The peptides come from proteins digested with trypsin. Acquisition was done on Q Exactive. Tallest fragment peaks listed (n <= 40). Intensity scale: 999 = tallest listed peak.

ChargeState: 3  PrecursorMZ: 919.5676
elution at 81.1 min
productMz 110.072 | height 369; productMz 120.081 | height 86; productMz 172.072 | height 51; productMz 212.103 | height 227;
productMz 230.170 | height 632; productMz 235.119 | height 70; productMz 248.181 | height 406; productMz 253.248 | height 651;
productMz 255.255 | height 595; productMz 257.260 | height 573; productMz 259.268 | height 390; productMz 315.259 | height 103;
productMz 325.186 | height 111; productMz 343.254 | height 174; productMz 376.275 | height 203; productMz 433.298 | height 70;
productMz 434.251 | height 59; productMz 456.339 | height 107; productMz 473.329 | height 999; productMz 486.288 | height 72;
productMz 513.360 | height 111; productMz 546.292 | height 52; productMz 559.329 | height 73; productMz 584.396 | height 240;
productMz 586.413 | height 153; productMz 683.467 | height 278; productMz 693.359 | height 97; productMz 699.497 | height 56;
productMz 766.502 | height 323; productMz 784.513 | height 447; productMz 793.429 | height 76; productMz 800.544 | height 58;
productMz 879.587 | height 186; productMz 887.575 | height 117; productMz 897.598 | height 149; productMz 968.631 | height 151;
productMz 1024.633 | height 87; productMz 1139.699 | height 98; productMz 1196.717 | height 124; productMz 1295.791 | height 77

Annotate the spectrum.
y1 (376.28), y2 (473.33), y3 (586.41), y4 (699.50), y5 (800.54), y6 (887.58), y7 (1024.63), b1 (343.25), b2 (456.34), b3 (513.36), b4 (584.40), b5 (683.47), b6 (784.51), b7 (897.60), b8 (968.63), b10 (1139.70), b11 (1196.72), b12 (1295.79), b6-H2O (766.50), b7-H2O (879.59), a1 (315.26), internal NG (172.07), internal PN (212.10), internal LPN (325.19), imm H (110.07), intact tag (230.17)

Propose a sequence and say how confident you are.
(tmt)-LLGAVTIANGGVLPNIHSTLLPK(tmt) - high, 99%

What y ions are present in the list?
y1, y2, y3, y4, y5, y6 and y7.

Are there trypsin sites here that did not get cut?
It has none.